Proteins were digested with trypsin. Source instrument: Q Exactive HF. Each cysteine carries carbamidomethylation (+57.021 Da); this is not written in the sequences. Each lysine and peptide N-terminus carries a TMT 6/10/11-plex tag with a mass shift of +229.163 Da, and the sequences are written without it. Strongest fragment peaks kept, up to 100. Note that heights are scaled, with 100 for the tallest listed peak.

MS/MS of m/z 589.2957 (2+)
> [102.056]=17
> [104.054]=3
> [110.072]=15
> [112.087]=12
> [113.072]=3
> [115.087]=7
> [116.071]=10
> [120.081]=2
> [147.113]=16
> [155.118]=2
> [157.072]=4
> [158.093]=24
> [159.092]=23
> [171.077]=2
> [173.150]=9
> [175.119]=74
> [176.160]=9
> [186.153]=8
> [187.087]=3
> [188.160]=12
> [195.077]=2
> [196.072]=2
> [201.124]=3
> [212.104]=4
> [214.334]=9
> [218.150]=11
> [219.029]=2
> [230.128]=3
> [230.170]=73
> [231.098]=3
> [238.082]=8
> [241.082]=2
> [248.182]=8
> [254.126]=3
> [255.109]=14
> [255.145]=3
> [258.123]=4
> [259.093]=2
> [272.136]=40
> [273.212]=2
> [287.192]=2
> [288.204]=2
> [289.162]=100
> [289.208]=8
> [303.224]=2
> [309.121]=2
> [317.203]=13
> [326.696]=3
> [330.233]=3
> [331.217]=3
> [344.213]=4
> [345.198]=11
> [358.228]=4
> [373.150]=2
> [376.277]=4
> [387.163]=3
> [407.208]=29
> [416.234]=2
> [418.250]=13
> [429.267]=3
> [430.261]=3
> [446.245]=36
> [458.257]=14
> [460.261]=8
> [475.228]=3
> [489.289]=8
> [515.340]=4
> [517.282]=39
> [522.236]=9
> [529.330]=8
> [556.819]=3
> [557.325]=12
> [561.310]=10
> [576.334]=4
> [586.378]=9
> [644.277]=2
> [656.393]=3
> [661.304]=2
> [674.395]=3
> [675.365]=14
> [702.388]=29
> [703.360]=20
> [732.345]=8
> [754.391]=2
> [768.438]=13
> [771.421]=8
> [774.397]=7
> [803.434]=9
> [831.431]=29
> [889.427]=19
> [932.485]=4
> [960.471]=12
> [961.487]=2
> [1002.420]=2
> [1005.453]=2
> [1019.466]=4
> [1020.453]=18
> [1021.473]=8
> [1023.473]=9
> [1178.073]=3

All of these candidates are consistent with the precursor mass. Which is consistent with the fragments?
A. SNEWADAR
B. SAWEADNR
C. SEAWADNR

Candidate C: SEAWADNR. In terms of matched b and y ions, the counts are 2 for A, 7 for B and 11 for C.

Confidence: 99%
Ion assignments:
* 175.119 = y1
* 289.162 = y2
* 475.228 = y4
* 661.304 = y5
* 732.345 = y6
* 317.203 = b1
* 446.245 = b2
* 517.282 = b3
* 703.360 = b4
* 774.397 = b5
* 889.427 = b6
* 158.093 = y1-NH3
* 272.136 = y2-NH3
* 387.163 = y3-NH3
* 644.277 = y5-NH3
* 289.208 = a1
* 418.250 = a2
* 489.289 = a3
* 675.365 = a4
* 230.128 = int. AW-CO
* 258.123 = int. AW
* 373.150 = int. WAD
* 102.056 = Imm-E
* 112.087 = Imm-R-NH3
* 159.092 = Imm-W
* 230.170 = cleaved tag